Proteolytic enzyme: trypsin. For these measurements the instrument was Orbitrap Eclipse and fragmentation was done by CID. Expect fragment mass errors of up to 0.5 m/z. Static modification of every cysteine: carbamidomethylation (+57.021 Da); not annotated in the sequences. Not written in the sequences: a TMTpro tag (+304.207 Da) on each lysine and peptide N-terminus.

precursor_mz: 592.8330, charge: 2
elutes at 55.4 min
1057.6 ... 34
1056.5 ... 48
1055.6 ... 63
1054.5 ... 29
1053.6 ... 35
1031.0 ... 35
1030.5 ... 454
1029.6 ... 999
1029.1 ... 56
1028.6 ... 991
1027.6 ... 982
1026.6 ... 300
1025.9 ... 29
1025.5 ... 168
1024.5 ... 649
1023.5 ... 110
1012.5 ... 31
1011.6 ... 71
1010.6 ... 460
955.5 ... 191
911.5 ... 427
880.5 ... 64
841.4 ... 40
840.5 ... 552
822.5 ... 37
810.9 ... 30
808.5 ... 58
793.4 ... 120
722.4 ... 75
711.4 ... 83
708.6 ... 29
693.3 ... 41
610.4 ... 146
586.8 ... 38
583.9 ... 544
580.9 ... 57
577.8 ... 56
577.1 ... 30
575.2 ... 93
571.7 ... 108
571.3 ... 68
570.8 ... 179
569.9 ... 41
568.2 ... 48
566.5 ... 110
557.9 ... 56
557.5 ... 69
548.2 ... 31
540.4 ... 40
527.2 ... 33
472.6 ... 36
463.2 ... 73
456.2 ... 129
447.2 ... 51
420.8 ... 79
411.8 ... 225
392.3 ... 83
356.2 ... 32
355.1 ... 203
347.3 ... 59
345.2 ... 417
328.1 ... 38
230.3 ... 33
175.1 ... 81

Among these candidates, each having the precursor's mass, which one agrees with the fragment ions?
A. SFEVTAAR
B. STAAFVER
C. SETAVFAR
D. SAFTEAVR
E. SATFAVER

Final answer: D, SAFTEAVR. Looking at matched b and y ions, we get 4 for A, 4 for B, 5 for C, 12 for D and 7 for E.

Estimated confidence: near certain, 99%
Fragment annotation: 175.1 y1, 345.2 y3, 392.3 b1, 456.2 y4-H2O, 463.2 b2, 575.2 y5, 583.9 parent-H2O++, 610.4 b3, 693.3 b4-H2O, 711.4 b4, 722.4 y6, 793.4 y7, 822.5 b5-H2O, 840.5 b5, 841.4 b5 isotope, 911.5 b6, 1010.6 b7, 1011.6 b7 isotope